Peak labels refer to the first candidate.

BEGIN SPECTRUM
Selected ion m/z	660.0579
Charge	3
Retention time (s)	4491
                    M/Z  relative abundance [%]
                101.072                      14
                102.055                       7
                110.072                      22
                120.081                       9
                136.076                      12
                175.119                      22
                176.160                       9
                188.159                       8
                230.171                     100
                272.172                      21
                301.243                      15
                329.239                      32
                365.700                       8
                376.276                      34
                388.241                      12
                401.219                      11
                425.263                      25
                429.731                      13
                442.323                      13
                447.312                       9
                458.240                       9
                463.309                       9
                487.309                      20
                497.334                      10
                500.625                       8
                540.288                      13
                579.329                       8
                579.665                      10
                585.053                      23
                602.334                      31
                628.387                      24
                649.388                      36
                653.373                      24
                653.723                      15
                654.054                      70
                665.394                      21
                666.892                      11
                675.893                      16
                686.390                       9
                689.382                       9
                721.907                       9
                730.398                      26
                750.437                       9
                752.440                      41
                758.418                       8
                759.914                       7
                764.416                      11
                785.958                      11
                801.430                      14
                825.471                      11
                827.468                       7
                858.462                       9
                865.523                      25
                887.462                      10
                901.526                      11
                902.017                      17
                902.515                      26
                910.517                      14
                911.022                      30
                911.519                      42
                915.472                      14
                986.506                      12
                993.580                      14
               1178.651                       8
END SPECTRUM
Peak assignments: no assignments
Assignment: none found

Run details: The origin of the sample is Mus musculus. Peptides were generated by digestion with trypsin. The instrument used was Q Exactive.